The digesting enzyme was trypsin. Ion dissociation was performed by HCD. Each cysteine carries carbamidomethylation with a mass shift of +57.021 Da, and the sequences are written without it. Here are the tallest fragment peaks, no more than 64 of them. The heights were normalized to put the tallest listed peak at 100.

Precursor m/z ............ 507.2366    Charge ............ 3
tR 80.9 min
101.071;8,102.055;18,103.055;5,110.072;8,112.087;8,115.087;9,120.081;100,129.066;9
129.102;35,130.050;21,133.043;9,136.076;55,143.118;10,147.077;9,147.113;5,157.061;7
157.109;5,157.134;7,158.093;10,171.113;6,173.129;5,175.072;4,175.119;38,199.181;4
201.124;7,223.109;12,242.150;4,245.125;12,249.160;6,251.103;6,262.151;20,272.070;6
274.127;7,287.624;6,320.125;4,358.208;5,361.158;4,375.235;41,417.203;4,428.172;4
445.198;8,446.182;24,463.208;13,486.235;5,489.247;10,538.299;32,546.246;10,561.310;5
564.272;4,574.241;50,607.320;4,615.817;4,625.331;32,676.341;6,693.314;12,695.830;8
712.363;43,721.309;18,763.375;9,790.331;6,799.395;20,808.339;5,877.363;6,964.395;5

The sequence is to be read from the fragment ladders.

Neutral precursor mass: 1518.688 Da, from m/z 507.2366 at charge 3+.

In the y series, reading runs from the C-terminus and begins at water plus a proton (19.018):
y1 175.119: +156.101 = R
y2 262.151: +87.032 = S
y3 375.235: +113.084 = L/I
y4 538.299: +163.064 = Y
y5 625.331: +87.032 = S
y6 712.363: +87.032 = S
y7 799.395: +87.032 = S
Spacing between the final y ion and MH+: 720.30 = a gap (residues unknown)

Reading from the N-terminal end, the b series starts at a proton (1.007):
b1 130.050: +129.043 = a mass that would fit E
b3 446.182: +316.132 = a gap that fits C(+57.02) + R (order open)
b4 574.241: +128.059 = Q
b5 721.309: +147.068 = F
b6 808.339: +87.030 = S

Partial sequence: (129.043 Da)(316.132 Da)QFSSSYLSR. L = Leu or Ile.

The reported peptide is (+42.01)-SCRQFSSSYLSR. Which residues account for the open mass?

- (+42.01)-S: calculated 129.043, observed 129.043
- C(+57.02)R: calculated 316.132, observed 316.132
Whole peptide: calculated 1518.689 Da, measured 1518.688.

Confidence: near certain, 99%
Assigned peaks:
- 101.07: immonium Q
- 102.06: a1
- 112.09: immonium R-NH3
- 120.08: immonium F
- 130.05: b1
- 133.04: immonium C(cam)
- 136.08: immonium Y
- 147.08: internal SS-CO
- 157.06: internal SS-H2O
- 157.11: y1-H2O
- 158.09: y1-NH3
- 173.13: internal LS-CO
- 175.07: internal SS
- 175.12: y1
- 201.12: internal LS
- 223.11: internal SY-CO
- 245.13: y2-NH3
- 251.10: internal SY
- 262.15: y2
- 272.07: b2-H2O
- 287.62: b4++
- 358.21: y3-NH3
- 361.16: b5++
- 375.24: y3
- 428.17: b3-H2O
- 445.20: internal CRQ
- 446.18: b3
- 538.30: y4
- 546.25: a4
- 574.24: b4
- 607.32: y5-H2O
- 615.82: y10++
- 625.33: y5
- 693.31: a5
- 695.83: y11++
- 712.36: y6
- 721.31: b5
- 790.33: b6-H2O
- 799.40: y7
- 808.34: b6
- 877.36: b7-H2O
- 964.40: b8-H2O